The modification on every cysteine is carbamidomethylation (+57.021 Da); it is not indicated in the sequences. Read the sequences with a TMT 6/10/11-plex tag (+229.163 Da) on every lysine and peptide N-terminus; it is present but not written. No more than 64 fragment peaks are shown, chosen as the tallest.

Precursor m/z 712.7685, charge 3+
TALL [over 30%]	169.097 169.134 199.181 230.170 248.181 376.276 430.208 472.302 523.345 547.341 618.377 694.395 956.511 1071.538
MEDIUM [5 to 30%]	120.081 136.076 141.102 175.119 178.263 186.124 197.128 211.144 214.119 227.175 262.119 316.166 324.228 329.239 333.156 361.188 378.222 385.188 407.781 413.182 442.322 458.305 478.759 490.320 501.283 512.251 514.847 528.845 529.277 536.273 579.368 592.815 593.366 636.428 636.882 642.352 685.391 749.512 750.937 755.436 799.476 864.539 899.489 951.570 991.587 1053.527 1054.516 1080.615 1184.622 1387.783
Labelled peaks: 120.081 -> immonium F, 230.170 -> tag ion, 376.276 -> y1, 407.781 -> b3^2+, 472.302 -> b4^2+, 523.345 -> y2, 528.845 -> b5^2+, 593.366 -> b6^2+, 636.428 -> y3, 636.882 -> b7^2+, 685.391 -> b8-18^2+, 694.395 -> b8^2+, 749.512 -> y4, 750.937 -> b9^2+, 864.539 -> y5, 951.570 -> y6, 1080.615 -> y7, 1387.783 -> b8
Hits:
#1 KLNELESDLIFK (firm)
Mass error: +1.2 ppm
Backbone bonds with an ion: 9 of 11
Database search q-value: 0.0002

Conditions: This sample is of Cricetulus griseus origin. Recorded for this sample: tmt channels: CHO-K1-IgG cells, CHL-YN-IgG cells, lung tissue (triplicates); fraction: 12. Digestion enzyme: trypsin. Acquired on Orbitrap Fusion Lumos with HCD.